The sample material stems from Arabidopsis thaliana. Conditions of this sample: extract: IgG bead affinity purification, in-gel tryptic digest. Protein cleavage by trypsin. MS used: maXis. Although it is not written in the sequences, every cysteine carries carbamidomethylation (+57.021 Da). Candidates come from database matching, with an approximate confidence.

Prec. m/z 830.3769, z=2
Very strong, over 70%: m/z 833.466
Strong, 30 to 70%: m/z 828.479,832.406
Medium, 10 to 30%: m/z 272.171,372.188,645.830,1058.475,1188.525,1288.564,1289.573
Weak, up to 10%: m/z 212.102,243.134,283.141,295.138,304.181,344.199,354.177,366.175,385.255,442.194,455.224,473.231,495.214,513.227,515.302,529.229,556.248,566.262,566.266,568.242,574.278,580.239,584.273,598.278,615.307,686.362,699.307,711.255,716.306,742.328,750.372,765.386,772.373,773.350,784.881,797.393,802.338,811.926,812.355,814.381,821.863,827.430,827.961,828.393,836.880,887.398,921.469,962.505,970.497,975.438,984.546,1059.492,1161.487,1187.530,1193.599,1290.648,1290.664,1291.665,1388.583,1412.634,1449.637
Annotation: {"y2 +PR": 272.171, "y3 +L": 385.255, "y6 +EEE": 772.373, "y7 +D": 887.398, "y9 +GN": 1058.475, "y10 +E": 1187.530, "y11 +T": 1288.564, "b5": 372.188, "b6 +T": 473.231, "b9 +EGN": 773.350, "b14": 1388.583, "y13-H2O": 1412.634, "b3-H2O": 212.102, "b4-H2O": 283.141, "b5-H2O": 354.177, "b6-H2O": 455.224, "b7-H2O": 584.273, "precursor-NH3++": 821.863}
Possible identities:
#1 AASAATEGNDEEELPR (confidence 0.90)
Mods: none | Formula: C66H106N20O30 | Theoretical neutral mass: 1658.7384 Da | Cleavages seen: 7 of 15 | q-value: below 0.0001 | Taxon: Arabidopsis thaliana | Residues whose order the peaks leave open: A1-A5, G8-N9, P15-R16